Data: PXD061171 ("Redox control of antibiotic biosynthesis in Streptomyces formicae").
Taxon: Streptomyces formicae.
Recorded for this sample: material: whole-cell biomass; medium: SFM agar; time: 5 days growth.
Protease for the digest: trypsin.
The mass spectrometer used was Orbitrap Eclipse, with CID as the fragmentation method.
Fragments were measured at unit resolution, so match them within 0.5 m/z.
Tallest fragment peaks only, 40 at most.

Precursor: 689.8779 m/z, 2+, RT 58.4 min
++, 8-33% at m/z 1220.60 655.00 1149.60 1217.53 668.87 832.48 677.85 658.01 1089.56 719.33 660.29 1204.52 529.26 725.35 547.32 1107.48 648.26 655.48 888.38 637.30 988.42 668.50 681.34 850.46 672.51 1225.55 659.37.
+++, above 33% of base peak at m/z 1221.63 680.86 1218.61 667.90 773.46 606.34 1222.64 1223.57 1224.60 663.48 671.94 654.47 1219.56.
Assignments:
ion	m/z
y5	547.32
y6	660.29
y7	773.46
y8	888.38
b3	606.34
b4	719.33
b5	832.48
b8	1107.48
b9	1204.52
y5-H2O	529.26
b7-H2O	988.42
b8-H2O	1089.56
precursor-H2O++	680.86
Ranked matches:
1) (+304.21)-GEDLLSSTPR 0.99
PTMs: a TMTpro tag on the N-terminus | Formula: C52[13C]7H100N14[15N]2O21 | Monoisotopic mass: 1377.7424 Da | Mass error: -0.9 ppm | Backbone bonds with an ion: 6 of 9 | Protein: Glutamate--tRNA ligase (gltX, A0ABY3WJG5) | Residues: 216-225 | Organism: Streptomyces formicae | Observed mass: 1377.741 Da